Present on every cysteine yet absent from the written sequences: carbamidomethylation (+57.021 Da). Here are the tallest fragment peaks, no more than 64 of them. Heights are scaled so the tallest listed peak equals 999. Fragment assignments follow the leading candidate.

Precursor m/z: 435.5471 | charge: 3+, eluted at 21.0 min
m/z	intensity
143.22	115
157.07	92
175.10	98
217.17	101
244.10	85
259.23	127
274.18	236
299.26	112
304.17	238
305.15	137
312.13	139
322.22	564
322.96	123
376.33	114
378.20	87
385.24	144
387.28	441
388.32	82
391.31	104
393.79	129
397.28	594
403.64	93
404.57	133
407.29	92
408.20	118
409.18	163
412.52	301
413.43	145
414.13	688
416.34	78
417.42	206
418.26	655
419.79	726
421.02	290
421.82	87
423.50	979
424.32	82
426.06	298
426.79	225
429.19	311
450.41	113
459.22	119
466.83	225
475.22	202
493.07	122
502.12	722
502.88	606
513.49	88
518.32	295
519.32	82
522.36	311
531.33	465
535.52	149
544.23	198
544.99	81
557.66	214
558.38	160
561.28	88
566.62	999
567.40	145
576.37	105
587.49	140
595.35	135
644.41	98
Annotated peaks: y9++ (566.62), y10+++ (397.28), y8++ (531.33), y7++ (466.83), y3 (475.22), y6++ (409.18), y2 (312.13), y10++ (595.35), y4 (576.37), y1 (175.10), b3 (244.10)
ID: DGAEDKLTYHR
Match confidence: 99%
Molecular formula: C55H85N17O20 | Error: +2.9 ppm | Explained intensity: 21% | Bonds covered: 9 of 10 | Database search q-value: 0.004 | Protein: Farnesyl diphosphate synthase (ispA, A0A0H3K8P7) | Observed mass: 1303.619 Da | Stretches of unproven order: K6-L7

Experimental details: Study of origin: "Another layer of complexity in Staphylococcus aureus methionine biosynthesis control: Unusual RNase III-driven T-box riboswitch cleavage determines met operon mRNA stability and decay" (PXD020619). Biological source: Staphylococcus aureus subsp. aureus str. Newman. Recorded for this sample: strain: Newman; material: cells; medium: chemically defined medium without methionine; treatment: methionine addition after methionine deprivation; dose: 10 mM methionine; time: 240 min after methionine addition; method: Orbitrap Elite, label-free. The digestion used trypsin. The data were collected using CID fragmentation. Low-resolution MS/MS; allow 0.5 m/z on fragment masses.